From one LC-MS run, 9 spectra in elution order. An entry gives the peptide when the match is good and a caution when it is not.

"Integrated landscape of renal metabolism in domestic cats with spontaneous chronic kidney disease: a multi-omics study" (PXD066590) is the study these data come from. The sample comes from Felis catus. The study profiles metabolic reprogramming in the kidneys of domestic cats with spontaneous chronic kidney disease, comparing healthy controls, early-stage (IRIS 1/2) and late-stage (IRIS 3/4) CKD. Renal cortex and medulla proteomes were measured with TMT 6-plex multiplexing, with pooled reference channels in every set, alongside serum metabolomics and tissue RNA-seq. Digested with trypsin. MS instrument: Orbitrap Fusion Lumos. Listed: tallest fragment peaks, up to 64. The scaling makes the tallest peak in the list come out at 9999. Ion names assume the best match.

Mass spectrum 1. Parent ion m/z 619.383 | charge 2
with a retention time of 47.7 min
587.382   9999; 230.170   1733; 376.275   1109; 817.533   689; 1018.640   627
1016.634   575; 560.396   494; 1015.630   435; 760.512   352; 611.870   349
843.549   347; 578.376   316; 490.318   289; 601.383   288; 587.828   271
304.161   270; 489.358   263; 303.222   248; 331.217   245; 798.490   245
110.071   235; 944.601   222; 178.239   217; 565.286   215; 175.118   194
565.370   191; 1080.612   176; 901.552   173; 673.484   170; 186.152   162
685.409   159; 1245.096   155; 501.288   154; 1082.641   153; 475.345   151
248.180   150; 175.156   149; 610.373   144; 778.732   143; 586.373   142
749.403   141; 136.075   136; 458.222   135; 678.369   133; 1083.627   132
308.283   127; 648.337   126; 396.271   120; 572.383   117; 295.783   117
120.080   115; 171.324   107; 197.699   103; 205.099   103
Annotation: 376.275 [y1+ +K[+229.1629]] | 489.358 [y2+ +L] | 560.396 [y3+ +A] | 673.484 [y4+ +I] | 760.512 [y5+ +S] | 331.217 [b1+ +[+229.1629]-T] | 565.286 [b3+ +M[+15.9949]S] | 678.369 [b4+ +I] | 749.403 [b5+ +A] | 843.549 [y6-CH4SO+] | 501.288 [b3-CH4SO+] | 685.409 [b5-CH4SO+] | 798.490 [b6-CH4SO+] | 303.222 [a1+] | 587.382 [precursor-CH4SO++] | 610.373 [precursor-H2O++] | 230.170 [cleaved tag]
Potential peptides: {"[+229.1629]-TM[+15.9949]SIALK[+229.1629]": "strong, 90%"}

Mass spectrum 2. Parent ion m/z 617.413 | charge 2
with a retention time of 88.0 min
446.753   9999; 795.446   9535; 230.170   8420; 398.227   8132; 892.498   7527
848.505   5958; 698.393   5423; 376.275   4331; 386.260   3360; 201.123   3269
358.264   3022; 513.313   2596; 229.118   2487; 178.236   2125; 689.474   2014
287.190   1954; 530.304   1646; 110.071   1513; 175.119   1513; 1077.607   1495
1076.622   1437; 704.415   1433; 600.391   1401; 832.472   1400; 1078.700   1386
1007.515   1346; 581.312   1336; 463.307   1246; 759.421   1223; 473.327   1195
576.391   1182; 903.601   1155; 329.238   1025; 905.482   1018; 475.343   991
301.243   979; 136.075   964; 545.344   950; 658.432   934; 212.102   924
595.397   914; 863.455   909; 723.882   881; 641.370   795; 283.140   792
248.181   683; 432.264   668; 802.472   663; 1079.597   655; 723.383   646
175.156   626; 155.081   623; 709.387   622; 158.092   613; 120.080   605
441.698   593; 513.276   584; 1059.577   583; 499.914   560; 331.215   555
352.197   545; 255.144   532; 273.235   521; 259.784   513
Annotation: 376.275 [y1+ +K[+229.1629]] | 463.307 [y2+ +S] | 576.391 [y3+ +L] | 689.474 [y4+ +L] | 903.601 [y6+ +TI] | 331.215 [b1+ +[+229.1629]-T] | 432.264 [b2+ +T] | 545.344 [b3+ +I] | 658.432 [b4+ +L] | 358.264 [y1-H2O+] | 230.170 [cleaved tag]
Potential peptides: {"[+229.1629]-TTILLSK[+229.1629]": "weak, 55%", "[+229.1629]-TTLLISK[+229.1629]": "very weak, 25%", "[+229.1629]-TTIILSK[+229.1629]": "very weak, 5%"}
Mass alone cannot separate the I and L versions.

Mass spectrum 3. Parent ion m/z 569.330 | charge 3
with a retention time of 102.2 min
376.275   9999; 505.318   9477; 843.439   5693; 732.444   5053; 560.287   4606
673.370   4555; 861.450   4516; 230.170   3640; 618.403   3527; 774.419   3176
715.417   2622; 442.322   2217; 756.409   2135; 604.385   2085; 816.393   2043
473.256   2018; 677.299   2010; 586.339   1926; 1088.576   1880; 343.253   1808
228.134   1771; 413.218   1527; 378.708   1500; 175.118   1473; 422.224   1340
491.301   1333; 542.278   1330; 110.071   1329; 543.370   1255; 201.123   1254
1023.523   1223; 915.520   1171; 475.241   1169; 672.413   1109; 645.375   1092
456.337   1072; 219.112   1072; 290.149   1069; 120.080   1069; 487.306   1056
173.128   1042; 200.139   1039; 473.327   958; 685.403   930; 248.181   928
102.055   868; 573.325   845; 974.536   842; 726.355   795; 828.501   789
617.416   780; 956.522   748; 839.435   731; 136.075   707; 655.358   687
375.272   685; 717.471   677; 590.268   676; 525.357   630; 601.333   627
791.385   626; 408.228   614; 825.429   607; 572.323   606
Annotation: 376.275 [y1+ +K[+229.1629]] | 505.318 [y2+ +E] | 618.403 [y3+ +L] | 732.444 [y4+ +N] | 473.256 [b2+ +[+229.1629]-NE] | 560.287 [b3+ +S] | 673.370 [b4+ +L] | 774.419 [b5+ +T] | 861.450 [b6+ +S] | 974.536 [b7+ +L] | 1088.576 [b8+ +N] | 487.306 [y2-H2O+] | 715.417 [y4-NH3+] | 828.501 [y5-NH3+] | 542.278 [b3-H2O+] | 655.358 [b4-H2O+] | 756.409 [b5-H2O+] | 843.439 [b6-H2O+] | 956.522 [b7-H2O+] | 645.375 [a4+] | 173.128 [internal SL-CO] | 200.139 [internal LN-CO] | 201.123 [internal SL] | 228.134 [internal LN] | 102.055 [immonium E] | 230.170 [cleaved tag]
Potential peptides: {"[+229.1629]-NESLTSLNLEK[+229.1629]": "very strong, 99%"}

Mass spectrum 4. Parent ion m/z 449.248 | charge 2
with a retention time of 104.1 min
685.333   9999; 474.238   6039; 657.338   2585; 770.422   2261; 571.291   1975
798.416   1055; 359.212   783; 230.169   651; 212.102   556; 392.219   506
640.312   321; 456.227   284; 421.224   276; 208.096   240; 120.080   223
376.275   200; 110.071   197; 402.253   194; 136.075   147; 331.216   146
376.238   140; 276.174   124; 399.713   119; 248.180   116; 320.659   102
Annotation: none
Potential peptides: {"[+42.0106]-ERAAGPVR": "weak, 60%"}

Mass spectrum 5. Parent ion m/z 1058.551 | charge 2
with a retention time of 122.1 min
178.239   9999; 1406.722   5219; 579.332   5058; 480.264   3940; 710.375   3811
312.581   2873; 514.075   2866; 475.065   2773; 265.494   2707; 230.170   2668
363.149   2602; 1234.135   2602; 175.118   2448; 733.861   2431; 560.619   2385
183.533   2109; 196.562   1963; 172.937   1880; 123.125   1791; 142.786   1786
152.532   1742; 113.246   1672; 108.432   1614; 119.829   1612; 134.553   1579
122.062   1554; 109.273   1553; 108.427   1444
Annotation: 175.118 [y1+ +R] | 1406.722 [y13+] | 480.264 [b2+ +[+229.1629]-SY] | 579.332 [b3+ +V] | 710.375 [b4+ +M] | 230.170 [cleaved tag]
Potential peptides: {"[+229.1629]-SYVMPNAPVDEAVPLER": "strong, 90%"}

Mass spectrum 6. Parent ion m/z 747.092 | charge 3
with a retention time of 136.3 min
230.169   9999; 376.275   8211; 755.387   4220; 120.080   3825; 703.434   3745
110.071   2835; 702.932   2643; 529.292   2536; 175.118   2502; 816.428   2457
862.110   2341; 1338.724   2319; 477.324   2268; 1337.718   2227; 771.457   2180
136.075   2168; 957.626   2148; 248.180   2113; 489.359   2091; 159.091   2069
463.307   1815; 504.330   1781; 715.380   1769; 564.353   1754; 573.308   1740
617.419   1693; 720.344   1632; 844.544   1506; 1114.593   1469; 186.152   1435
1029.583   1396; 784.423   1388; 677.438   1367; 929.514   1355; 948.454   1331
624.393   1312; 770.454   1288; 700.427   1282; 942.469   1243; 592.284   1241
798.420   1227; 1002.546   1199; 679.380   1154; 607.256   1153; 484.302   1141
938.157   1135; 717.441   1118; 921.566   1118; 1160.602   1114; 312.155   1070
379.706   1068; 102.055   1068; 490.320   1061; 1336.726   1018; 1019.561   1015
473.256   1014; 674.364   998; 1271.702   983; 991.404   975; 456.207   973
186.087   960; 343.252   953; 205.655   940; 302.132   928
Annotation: 376.275 [y1+ +K[+229.1629]] | 489.359 [y2+ +I] | 617.419 [y3+ +Q] | 844.544 [y5+ +NL] | 957.626 [y6+ +I] | 529.292 [b3+ +[+229.1629]-NAN] | 755.387 [b5+ +PE] | 102.055 [immonium E] | 159.091 [immonium W] | 230.169 [cleaved tag]
Potential peptides: {"[+229.1629]-NANPEWNQVINLQIK[+229.1629]": "very strong, 99%"}

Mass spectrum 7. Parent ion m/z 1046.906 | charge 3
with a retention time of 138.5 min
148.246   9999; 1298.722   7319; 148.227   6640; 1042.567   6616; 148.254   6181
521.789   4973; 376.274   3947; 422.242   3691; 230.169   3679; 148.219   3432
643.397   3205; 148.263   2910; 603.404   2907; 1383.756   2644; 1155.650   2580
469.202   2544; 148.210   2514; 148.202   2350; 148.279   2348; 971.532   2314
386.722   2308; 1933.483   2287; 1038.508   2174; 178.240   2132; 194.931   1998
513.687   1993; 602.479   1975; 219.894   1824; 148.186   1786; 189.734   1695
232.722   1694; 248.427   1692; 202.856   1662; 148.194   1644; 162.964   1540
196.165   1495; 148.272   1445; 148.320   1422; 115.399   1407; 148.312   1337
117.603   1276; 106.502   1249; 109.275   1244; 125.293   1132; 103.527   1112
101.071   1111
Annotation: 376.274 [y1+ +K[+229.1629]] | 603.404 [y3+ +LN] | 1298.722 [y10+] | 643.397 [b5+] | 971.532 [b8+ +EAQ] | 1042.567 [b9+ +A] | 1155.650 [b10+ +L] | 1383.756 [b12+ +VE] | 469.202 [internal PGDQA] | 101.071 [immonium Q] | 230.169 [cleaved tag]
Potential peptides: {"[+229.1629]-TAGALEAQALVEQESLPGDQAQVLNK[+229.1629]": "strong, 90%"}

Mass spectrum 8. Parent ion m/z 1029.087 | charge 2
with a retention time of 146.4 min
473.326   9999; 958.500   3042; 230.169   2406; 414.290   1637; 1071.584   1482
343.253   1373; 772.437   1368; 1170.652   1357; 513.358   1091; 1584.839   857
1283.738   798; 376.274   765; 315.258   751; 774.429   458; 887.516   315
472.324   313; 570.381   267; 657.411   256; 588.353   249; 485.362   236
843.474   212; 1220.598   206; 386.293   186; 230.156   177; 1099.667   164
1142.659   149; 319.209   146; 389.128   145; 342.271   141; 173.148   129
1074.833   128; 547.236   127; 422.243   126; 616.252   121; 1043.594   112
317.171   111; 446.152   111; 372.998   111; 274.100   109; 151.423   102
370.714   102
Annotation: 376.274 [y1+ +K[+229.1629]] | 473.326 [y2+ +P] | 588.353 [y3+ +D] | 774.429 [y4+ +W] | 887.516 [y5+ +I] | 1099.667 [y7+ +IV] | 343.253 [b1+ +[+229.1629]-I] | 414.290 [b2+ +A] | 513.358 [b3+ +V] | 570.381 [b4+ +G] | 657.411 [b5+ +S] | 772.437 [b6+ +D] | 843.474 [b7+ +A] | 958.500 [b8+ +D] | 1071.584 [b9+ +I] | 1170.652 [b10+ +V] | 1283.738 [b11+ +I] | 1584.839 [b13+ +WD] | 315.258 [a1+] | 386.293 [a2+] | 485.362 [a3+] | 1043.594 [a9+] | 1142.659 [a10+] | 274.100 [internal SDA] | 389.128 [internal SDAD] | 230.169 [cleaved tag]
Potential peptides: {"[+229.1629]-IAVGSDADIVIWDPK[+229.1629]": "very strong, 99%"}

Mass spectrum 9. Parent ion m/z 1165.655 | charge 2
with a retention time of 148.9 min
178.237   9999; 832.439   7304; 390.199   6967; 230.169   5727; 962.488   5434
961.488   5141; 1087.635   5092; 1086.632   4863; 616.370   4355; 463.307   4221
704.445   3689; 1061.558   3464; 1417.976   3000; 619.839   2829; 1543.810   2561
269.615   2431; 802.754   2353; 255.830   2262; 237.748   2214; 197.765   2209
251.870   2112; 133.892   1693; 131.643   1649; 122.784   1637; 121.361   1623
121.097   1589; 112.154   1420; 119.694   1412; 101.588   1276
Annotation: 463.307 [y2+ +SK[+229.1629]] | 704.445 [y5+ +AVA] | 1086.632 [y9+] | 390.199 [b1+ +[+229.1629]-C[+57.0215]] | 616.370 [b3+ +II] | 832.439 [b5+ +TD] | 961.488 [b6+ +E] | 230.169 [cleaved tag] | 962.488 [b6+ isotope] | 1087.635 [y9+ isotope]
Potential peptides: {"[+229.1629]-C[+57.0215]IITDEVLAPAVDAVASK[+229.1629]": "strong, 90%"}